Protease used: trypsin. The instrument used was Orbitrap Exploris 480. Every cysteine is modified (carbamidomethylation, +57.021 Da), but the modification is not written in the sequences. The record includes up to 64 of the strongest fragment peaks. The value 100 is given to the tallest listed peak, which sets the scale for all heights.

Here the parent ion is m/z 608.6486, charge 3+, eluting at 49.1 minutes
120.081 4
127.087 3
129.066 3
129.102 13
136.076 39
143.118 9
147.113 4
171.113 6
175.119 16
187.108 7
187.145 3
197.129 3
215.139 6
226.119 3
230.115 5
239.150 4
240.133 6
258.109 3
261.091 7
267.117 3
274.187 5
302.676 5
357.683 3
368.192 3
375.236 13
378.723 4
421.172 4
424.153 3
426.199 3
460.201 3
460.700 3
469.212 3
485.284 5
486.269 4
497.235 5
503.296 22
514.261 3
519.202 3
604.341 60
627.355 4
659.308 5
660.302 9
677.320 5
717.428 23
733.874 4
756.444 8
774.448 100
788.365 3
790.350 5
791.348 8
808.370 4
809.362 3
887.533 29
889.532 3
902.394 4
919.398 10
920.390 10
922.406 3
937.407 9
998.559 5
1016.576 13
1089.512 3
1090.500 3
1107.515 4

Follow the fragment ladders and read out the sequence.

The neutral mass of the precursor (m/z 608.6486, 3+) is 1822.924 Da.

y ions in order from the C-terminus, measured from water plus a proton (19.018):
y1 175.119: +156.101 = R
y2 274.187: +99.068 = V
y3 375.236: +101.049 = T
y4 503.296: +128.060 = Q
y5 604.341: +101.045 = T
y6 717.428: +113.087 = L/I
y7 774.448: +57.020 = G
y8 887.533: +113.085 = L/I
y9 1016.576: +129.043 = E
From the last y ion up to MH+: 807.36 = residues not identified by this step

For the b series, read from the N-terminus and start from a proton (1.007):
b ion 514.261: +513.254 = residues not identified by this step
b ion 677.320: +163.059 = Y
b ion 808.370: +131.050 = M
b ion 937.407: +129.037 = E
b ion 1107.515: +170.108 = possibly A + V, or G + L/I

Reading, N- to C-terminus: <gap 513.254>YMELGLTQTVR (unresolved stretches are given as masses). Mass does not tell L from I, so L stands for either.

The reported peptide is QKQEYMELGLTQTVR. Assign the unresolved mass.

- QKQE: calculated 513.255, observed 513.254
The peptide's calculated mass is 1822.925 Da.

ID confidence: 0.99
Ion assignments: imm. Y at 136.076; int(LG-CO) at 143.118; int(LG) at 171.113; y1 at 175.119; int(LT-CO) at 187.145; int(LT-H2O) at 197.129; int(LT) at 215.139; int(TQ) at 230.115; b2-H2O at 239.150; b2-NH3 at 240.133; int(QE) at 258.109; int(ME) at 261.091; y2 at 274.187; y5++ at 302.676; b3-NH3 at 368.192; y3 at 375.236; y7-H2O++ at 378.723; int(QEY) at 421.172; int(EYM) at 424.153; b7-H2O++ at 460.201; b7-NH3++ at 460.700; b7++ at 469.212; y4-H2O at 485.284; y4-NH3 at 486.269; b4-NH3 at 497.235; y4 at 503.296; b4 at 514.261; y5 at 604.341; b5-H2O at 659.308; b5-NH3 at 660.302; b5 at 677.320; y6 at 717.428; y7-H2O at 756.444; y7 at 774.448; b6-H2O at 790.350; b6-NH3 at 791.348; b6 at 808.370; y8 at 887.533; b7-H2O at 919.398; b7-NH3 at 920.390; b7 at 937.407; y9-H2O at 998.559; y9 at 1016.576; b9-H2O at 1089.512; b9-NH3 at 1090.500; b9 at 1107.515